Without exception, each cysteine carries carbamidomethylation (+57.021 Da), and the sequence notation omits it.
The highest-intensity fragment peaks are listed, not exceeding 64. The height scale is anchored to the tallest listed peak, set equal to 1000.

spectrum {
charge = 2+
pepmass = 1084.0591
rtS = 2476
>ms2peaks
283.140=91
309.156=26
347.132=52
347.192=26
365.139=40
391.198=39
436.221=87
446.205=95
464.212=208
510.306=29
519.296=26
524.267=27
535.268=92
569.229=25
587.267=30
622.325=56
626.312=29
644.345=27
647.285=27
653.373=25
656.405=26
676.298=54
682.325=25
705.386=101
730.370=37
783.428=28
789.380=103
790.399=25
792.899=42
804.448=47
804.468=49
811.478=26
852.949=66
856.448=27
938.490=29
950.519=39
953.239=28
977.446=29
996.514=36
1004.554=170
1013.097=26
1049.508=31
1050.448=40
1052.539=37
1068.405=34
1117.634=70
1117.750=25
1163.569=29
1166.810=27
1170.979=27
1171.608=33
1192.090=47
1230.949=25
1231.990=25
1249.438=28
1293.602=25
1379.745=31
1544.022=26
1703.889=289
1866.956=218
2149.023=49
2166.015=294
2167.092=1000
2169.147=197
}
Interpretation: GGSVYPDICTISLVAVSDVSK, probable, 90%
PTMs: only the fixed ones
Precursor error: +7.3 ppm
Explained intensity: 57%
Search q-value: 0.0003
Organism: Mus musculus
Precursor neutral mass: 2166.104 Da
Order not shown by the fragments: G1-V4, P6-D7, C9-T10, S12-L13, A15-V16, S17-K21
Annotation:
283.140,b4-18
436.221,a5
446.205,b5-18
464.212,b5
535.268,y5
676.298,b7
705.386,y7
789.380,b8
804.448,y8
1004.554,y10
1050.448,b10
1117.634,y11
1703.889,y16
1866.956,y17
2167.092,precursor

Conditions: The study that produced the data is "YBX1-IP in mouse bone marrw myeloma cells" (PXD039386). Origin (species): Mus musculus. Experimental condition: material: bone marrow myeloma cells; treatment: immunoprecipitation with anti-YBX1 antibody; extract: YBX1 immunoprecipitate, in-gel trypsin digest. For digestion, trypsin was used. MS2 spectra: CID, acquired on Q Exactive HF.